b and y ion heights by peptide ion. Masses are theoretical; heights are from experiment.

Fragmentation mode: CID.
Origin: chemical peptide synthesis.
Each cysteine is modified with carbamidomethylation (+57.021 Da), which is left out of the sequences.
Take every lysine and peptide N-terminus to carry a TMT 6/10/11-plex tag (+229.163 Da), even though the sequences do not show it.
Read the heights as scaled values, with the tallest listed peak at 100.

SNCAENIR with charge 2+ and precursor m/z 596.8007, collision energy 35
175.119 9 y1+
288.203 6 y2+
317.202 10 b1+
381.682 1 y6++
402.246 55 y3+
431.245 12 b2+
438.703 1 y7++
531.289 7 y4+
591.276 5 b3+
602.326 6 y5+
662.313 37 b4+
762.356 15 y6+
791.356 100 b5+
876.399 23 y7+
905.398 76 b6+
1018.482 38 b7+

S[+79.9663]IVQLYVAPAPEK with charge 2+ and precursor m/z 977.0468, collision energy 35
376.276 50 y1+
397.169 3 b1+
505.318 6 y2+
510.253 2 b2+
552.319 2 y8++
602.371 46 y3+
608.861 3 y9++
609.321 10 b3+
672.890 5 y10++
673.408 9 y4+
722.424 3 y11++
737.380 14 b4+
770.461 100 y5+
778.966 5 y12++
841.498 95 y6+
850.464 26 b5+
940.567 73 y7+
1013.527 20 b6+
1103.630 38 y8+
1112.595 44 b7+
1183.633 43 b8+
1216.714 14 y9+
1280.685 1 b9+
1344.772 9 y10+
1351.722 8 b10+
1443.841 8 y11+
1448.775 2 b11+
1556.925 6 y12+
1577.818 11 b12+

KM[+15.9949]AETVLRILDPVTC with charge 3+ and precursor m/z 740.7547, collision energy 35
280.096 14 y2+
467.775 2 b4++
476.217 14 y4+
518.299 2 b5++
543.802 1 y9++
567.833 2 b6++
587.428 1 b1+
591.244 5 y5+
593.337 4 y10++
624.375 2 b7++
702.426 4 b8++
704.328 5 y6+
708.382 1 y12++
758.968 4 b9++
815.510 20 b10++
873.023 100 b11++
921.550 7 b12++
934.543 1 b4+
971.084 59 b13++
973.514 2 y8+
1021.608 16 b14++
1086.598 1 y9+
1286.714 1 y11+

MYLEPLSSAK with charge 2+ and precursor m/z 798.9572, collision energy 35
361.211 15 b1+
376.276 12 y1+
447.313 7 y2+
524.274 26 b2+
534.345 11 y3+
618.855 1 y9++
621.377 14 y4+
637.358 33 b3+
734.461 50 y5+
766.401 98 b4+
831.514 100 y6+
863.453 3 b5+
960.556 20 y7+
976.538 8 b6+
1063.570 6 b7+
1073.640 18 y8+
1150.602 3 b8+
1221.639 5 b9+
1236.704 17 y9+

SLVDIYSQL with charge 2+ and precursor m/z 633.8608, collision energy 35
260.160 8 y2+
347.193 16 y3+
430.286 2 b2+
510.256 25 y4+
529.355 12 b3+
623.340 2 y5+
644.382 12 b4+
738.367 5 y6+
757.466 100 b5+
837.435 1 y7+
920.529 81 b6+
1007.561 28 b7+
1135.620 5 b8+

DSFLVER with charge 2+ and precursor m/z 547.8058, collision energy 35
175.119 38 y1+
304.162 4 y2+
345.197 45 b1+
403.230 5 y3+
432.229 10 b2+
516.314 8 y4+
579.298 27 b3+
663.382 11 y5+
692.382 81 b4+
750.414 61 y6+
791.450 81 b5+
920.493 100 b6+

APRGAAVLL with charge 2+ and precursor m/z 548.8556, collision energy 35
245.186 8 y2+
301.207 10 b1+
306.195 2 b4++
341.714 3 b5++
377.232 15 b6++
426.766 44 b7++
483.308 100 b8++
554.361 2 b3+
682.420 1 b5+
753.457 6 b6+
796.504 18 y8+
852.525 26 b7+
965.609 6 b8+

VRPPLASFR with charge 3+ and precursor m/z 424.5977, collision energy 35
175.119 19 y1+
243.174 24 b2++
291.700 1 b3++
322.187 4 y2+
329.239 10 b1+
340.226 1 b4++
345.700 20 y6++
394.227 69 y7++
396.768 9 b5++
409.219 34 y3+
432.287 7 b6++
472.277 6 y8++
475.803 47 b7++
480.257 100 y4+
485.340 23 b2+
549.337 89 b8++
593.341 19 y5+
690.393 14 y6+
787.446 19 y7+
950.598 4 b7+

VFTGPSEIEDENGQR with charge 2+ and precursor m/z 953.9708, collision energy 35
303.178 1 y2+
329.239 33 b1+
360.199 6 y3+
474.242 31 y4+
476.307 44 b2+
545.244 1 y9++
577.355 35 b3+
603.284 100 y5+
634.376 32 b4+
637.286 1 y11++
665.797 1 y12++
718.311 41 y6+
731.429 3 b5+
789.855 3 y14++
818.461 14 b6+
847.354 14 y7+
947.504 3 b7+
960.438 14 y8+
1060.588 25 b8+
1089.481 8 y9+
1176.513 4 y10+
1189.630 34 b9+
1273.566 39 y11+
1304.657 98 b10+
1330.587 55 y12+
1431.635 42 y13+
1433.700 27 b11+
1547.743 5 b12+
1578.703 61 y14+
1604.764 2 b13+
1732.823 12 b14+

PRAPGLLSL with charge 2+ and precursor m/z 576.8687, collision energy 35
219.134 13 y2+
326.211 7 b4++
327.223 4 b1+
332.218 1 y3+
354.721 6 b5++
411.263 19 b6++
413.761 1 y8++
445.302 4 y4+
467.805 92 b7++
483.324 7 b2+
502.324 26 y5+
511.321 100 b8++
554.361 19 b3+
599.376 10 y6+
670.413 4 y7+
708.435 4 b5+
821.519 30 b6+
826.515 4 y8+
934.604 35 b7+
1021.636 5 b8+

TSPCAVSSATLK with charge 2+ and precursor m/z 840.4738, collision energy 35
331.218 27 b1+
376.276 69 y1+
418.250 54 b2+
489.360 33 y2+
515.303 4 b3+
590.407 45 y3+
631.852 4 y10++
661.445 32 y4+
675.333 24 b4+
746.370 66 b5+
748.477 38 y5+
835.509 2 y6+
845.439 25 b6+
932.471 23 b7+
934.577 43 y7+
1005.614 26 y8+
1019.503 15 b8+
1090.540 20 b9+
1165.645 11 y9+
1191.588 24 b10+
1262.698 100 y10+
1304.672 20 b11+
1349.730 39 y11+

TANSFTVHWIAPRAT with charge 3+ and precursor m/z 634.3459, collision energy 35
402.255 2 b2+
407.732 1 y7++
444.257 24 y4+
476.262 29 y8++
515.294 45 y5+
516.298 16 b3+
525.796 8 y9++
544.290 100 b8++
576.320 6 y10++
603.330 18 b4+
637.330 13 b9++
649.854 1 y11++
693.370 3 y12++
693.872 32 b10++
729.391 32 b11++
750.398 10 b5+
777.917 3 b12++
785.910 5 y14++
814.457 87 y7+
851.446 22 b6+
855.968 3 b13++
891.486 3 b14++
950.514 65 b7+
951.516 52 y8+
1050.584 3 y9+
1087.573 4 b8+